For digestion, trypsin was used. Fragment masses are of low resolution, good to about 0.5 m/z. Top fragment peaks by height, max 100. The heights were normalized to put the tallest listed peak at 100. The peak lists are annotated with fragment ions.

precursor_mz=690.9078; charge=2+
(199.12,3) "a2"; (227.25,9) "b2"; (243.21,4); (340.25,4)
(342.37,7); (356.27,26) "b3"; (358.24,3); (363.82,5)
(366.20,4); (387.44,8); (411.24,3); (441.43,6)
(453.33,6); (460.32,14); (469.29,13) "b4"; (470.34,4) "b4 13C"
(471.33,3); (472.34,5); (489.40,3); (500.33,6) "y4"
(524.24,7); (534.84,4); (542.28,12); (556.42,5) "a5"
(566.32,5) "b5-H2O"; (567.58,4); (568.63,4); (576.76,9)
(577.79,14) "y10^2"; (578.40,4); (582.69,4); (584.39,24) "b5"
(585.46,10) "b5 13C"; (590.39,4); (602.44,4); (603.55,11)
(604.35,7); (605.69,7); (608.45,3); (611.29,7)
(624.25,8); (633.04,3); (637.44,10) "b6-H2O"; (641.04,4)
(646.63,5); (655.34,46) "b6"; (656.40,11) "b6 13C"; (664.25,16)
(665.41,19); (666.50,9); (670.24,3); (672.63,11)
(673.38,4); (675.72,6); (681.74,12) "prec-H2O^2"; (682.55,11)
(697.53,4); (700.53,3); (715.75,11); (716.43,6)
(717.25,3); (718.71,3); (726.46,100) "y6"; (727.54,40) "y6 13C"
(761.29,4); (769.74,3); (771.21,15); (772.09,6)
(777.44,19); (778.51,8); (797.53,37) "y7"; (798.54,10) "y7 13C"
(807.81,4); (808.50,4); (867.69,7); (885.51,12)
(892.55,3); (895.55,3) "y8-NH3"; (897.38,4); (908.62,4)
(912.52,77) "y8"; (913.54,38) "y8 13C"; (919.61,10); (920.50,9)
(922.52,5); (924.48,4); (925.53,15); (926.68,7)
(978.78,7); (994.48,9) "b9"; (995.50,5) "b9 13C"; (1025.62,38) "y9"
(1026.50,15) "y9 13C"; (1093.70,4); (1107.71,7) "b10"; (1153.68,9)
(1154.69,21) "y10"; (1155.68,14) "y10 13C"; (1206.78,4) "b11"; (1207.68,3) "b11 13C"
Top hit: LLELDAPEIIVR
Confidence: 0.99
Mods: none
Formula: C63H109N15O19
Mass error: -1.0 ppm
Matched intensity: 57%
Observed mass: 1379.801 Da